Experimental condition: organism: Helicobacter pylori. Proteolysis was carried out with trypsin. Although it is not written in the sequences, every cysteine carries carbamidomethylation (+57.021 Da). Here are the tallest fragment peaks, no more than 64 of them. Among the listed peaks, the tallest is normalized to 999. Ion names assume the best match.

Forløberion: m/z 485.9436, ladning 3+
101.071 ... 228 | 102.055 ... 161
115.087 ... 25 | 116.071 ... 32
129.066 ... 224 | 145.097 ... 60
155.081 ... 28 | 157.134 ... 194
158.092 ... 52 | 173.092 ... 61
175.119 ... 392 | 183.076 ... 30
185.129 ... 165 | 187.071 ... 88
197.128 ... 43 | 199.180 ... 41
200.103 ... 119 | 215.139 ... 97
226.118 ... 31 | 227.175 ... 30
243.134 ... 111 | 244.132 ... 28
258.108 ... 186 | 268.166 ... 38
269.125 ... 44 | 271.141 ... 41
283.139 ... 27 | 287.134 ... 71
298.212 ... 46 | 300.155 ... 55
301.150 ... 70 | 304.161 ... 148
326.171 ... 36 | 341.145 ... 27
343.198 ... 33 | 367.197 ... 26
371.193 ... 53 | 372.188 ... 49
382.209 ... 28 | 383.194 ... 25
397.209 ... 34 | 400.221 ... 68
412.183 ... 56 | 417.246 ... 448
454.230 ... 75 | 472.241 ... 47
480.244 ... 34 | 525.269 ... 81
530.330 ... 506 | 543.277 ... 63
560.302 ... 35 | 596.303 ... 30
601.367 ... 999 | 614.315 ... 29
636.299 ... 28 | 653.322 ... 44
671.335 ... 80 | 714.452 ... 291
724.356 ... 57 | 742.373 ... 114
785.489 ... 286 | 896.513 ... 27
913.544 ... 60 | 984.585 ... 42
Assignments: 601.37 [y5], 530.33 [y4], 417.25 [y3], 175.12 [y1], 714.45 [y6], 785.49 [y7], 101.07 [a2], 129.07 [b2], 157.13 [int AL-CO], 258.11 [b3], 185.13 [int AL], 102.06 [immonium E], 304.16 [y2], 200.10 [int AQ], 742.37 [b8], 243.13 [int EL], 215.14 [int LT], 187.07 [int GE], 525.27 [b6-H2O], 671.34 [b7], 454.23 [b5-H2O], 287.13 [y2-NH3], 301.15 [int TAQ], 400.22 [y3-NH3], 543.28 [b6], 173.09 [int TA], 913.54 [y8], 145.10 [int TA-CO], 724.36 [b8-H2O], 300.16 [int GEL], 371.19 [b4], 158.09 [y1-NH3], 372.19 [int TAQA], 472.24 [b5], 298.21 [int LAL], 653.32 [b7-H2O], 197.13 [int LT-H2O], 984.59 [y9], 199.18 [int LL-CO], 271.14 [int AQA], 343.20 [a4], 227.18 [int LL], 155.08 [int TA-H2O], 896.51 [y8-NH3], 283.14 [int TAQ-H2O]
Candidates: {"AGELTAQALALLER": "99%"}
PTMs: none | Calculated monoisotopic mass: 1454.8093 Da | Error: -0.2 ppm | Explained intensity: 91% | Bonds covered: 12 of 13 | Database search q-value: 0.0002 | Protein: Methionine aminopeptidase (map, P56102) | Residues: 17-30 | Organism: Helicobacter pylori | Observed mass: 1454.809 Da | Stretches of unproven order: A1-G2